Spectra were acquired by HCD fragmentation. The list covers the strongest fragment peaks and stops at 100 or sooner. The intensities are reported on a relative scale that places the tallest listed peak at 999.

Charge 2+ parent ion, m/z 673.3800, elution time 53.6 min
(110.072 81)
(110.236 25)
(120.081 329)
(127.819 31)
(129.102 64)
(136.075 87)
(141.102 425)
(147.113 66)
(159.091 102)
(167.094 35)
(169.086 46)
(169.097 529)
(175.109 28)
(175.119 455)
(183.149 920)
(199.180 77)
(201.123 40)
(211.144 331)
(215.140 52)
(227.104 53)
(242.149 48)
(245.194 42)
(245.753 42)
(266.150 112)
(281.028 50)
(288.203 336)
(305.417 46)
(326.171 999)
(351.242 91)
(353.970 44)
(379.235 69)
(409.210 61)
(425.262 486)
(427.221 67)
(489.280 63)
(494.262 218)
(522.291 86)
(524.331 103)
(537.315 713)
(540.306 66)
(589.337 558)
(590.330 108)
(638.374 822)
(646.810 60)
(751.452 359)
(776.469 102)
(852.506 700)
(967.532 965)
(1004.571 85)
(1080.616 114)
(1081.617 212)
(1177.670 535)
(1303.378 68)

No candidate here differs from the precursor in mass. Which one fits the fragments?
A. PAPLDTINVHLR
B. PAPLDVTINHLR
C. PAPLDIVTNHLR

A = PAPLDTINVHLR.

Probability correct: 0.99
Ion assignments: 110.072 [immonium H]; 141.102 [a2]; 169.097 [b2]; 175.119 [y1]; 183.149 [int. PL-28]; 211.144 [int. PL]; 215.140 [int. TI]; 266.150 [b3]; 288.203 [y2]; 326.171 [int. PLD]; 351.242 [a4]; 379.235 [b4]; 425.262 [y3]; 427.221 [int. PLDT]; 494.262 [b5]; 524.331 [y4]; 540.306 [int. PLDTI]; 589.337 [y10^2]; 638.374 [y5]; 751.452 [y6]; 852.506 [y7]; 967.532 [y8]; 1080.616 [y9]; 1177.670 [y10]